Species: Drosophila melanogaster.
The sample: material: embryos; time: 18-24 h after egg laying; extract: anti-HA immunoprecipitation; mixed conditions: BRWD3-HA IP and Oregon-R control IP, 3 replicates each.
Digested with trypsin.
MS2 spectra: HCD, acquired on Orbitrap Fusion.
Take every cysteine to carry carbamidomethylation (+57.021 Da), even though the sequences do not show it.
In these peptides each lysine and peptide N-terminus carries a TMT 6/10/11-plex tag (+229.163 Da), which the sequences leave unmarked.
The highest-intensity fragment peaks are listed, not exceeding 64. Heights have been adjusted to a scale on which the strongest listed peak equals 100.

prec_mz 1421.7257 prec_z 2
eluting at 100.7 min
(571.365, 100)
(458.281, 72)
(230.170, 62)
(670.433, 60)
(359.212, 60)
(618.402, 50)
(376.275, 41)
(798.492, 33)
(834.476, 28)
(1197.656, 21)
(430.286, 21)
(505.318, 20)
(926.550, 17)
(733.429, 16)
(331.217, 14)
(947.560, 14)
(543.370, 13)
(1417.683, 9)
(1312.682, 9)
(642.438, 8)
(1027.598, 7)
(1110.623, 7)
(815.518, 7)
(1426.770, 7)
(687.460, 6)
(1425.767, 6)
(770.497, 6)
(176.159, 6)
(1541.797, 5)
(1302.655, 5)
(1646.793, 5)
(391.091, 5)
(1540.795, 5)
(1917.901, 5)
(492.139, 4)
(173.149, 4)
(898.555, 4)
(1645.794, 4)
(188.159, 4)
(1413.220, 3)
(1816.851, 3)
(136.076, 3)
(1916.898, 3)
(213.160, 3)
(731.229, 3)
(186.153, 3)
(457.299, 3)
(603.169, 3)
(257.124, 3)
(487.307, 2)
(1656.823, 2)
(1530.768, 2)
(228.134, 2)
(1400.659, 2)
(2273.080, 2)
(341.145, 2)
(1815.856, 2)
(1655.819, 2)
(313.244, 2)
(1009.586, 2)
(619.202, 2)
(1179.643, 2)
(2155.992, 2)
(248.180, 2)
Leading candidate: EVLVQQTCDDIDSYITDLEK
Chance of being right: 99%
Modifications: only the fixed ones; Chemical formula: C117[13C]8H202N26[15N]2O44S; Precursor mass error: +0.3 ppm; Intensity explained: 94%; Cleavages seen: 19 of 19; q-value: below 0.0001; Stretches of unproven order: none
Peak assignments:
571.365 b(3)
458.281 b(2)
230.170 whole tag
670.433 b(4)
359.212 b(1)
618.402 y(3)
376.275 y(1)
798.492 b(5)
834.476 y(5)
1197.656 y(8)
430.286 a(2)
505.318 y(2)
926.550 b(6)
733.429 y(4)
331.217 a(1)
947.560 y(6)
543.370 a(3)
1417.683 b(10)
1312.682 y(9)
642.438 a(4)
1027.598 b(7)
1110.623 y(7)
1426.770 y(10) isotope
1425.767 y(10)
770.497 a(5)
1541.797 y(11) isotope
1302.655 b(9)
1646.793 b(12) isotope
391.091 int(CDD)
1540.795 y(11)
1917.901 y(14) isotope
492.139 int(TCDD)
898.555 a(6)
1645.794 b(12)
1413.220 precursor-NH3++
1816.851 y(13) isotope
136.076 imm. Y
1916.898 y(14)
213.160 int(VL)
257.124 int(QQ)
487.307 y(2)-H2O
1656.823 y(12) isotope
1530.768 b(11)
228.134 int(VQ)
1400.659 b(10)-NH3
1815.856 y(13)
1655.819 y(12)
1009.586 b(7)-H2O
1179.643 y(8)-H2O
2155.992 y(16)-NH3